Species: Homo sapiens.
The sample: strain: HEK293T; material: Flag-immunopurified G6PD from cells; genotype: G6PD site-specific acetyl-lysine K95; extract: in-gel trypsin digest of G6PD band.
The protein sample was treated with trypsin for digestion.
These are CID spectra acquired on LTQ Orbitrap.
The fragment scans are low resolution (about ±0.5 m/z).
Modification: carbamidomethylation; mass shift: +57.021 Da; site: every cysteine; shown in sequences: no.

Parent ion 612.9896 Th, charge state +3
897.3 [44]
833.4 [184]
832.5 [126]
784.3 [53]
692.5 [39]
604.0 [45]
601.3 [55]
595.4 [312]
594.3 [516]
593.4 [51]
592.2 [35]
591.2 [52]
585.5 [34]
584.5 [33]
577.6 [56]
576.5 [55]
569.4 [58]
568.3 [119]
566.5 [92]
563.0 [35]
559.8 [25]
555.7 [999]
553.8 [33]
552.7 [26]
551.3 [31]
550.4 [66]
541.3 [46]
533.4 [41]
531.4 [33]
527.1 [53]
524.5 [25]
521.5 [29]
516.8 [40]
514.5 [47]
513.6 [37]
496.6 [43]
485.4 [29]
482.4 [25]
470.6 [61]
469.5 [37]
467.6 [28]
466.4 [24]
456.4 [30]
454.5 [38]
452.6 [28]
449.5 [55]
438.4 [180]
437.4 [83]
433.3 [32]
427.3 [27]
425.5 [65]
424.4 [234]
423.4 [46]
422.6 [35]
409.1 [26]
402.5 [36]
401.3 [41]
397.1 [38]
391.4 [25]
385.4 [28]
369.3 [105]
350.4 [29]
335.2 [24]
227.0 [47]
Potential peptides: no confident match
Precursor neutral mass: 1835.947 Da